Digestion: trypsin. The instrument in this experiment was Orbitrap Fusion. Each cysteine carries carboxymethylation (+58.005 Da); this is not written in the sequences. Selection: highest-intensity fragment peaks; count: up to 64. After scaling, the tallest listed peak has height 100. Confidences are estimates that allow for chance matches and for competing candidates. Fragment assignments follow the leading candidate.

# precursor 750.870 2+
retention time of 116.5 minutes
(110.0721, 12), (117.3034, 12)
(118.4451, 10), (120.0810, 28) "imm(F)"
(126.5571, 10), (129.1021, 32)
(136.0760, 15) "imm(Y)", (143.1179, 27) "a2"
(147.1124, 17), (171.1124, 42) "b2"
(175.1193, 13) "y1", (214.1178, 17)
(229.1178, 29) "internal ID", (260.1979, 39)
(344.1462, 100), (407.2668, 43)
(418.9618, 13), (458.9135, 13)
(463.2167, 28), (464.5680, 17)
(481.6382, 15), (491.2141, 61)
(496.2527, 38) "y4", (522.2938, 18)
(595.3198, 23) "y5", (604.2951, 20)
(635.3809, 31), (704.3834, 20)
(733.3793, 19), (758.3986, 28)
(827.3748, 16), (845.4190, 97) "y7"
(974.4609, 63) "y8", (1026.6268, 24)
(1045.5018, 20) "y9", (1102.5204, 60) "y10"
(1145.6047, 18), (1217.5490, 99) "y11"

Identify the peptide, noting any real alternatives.
GLIDGAESYVSFSR
Reliability: 99%

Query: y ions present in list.
y1, y4, y5, y7, y8, y9, y10 and y11.

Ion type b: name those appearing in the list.
b2.

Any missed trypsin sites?
It has none.

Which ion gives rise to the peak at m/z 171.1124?
m/z 171.1124 is identified as b2, representing the first 2 residues (GL), charge 1+.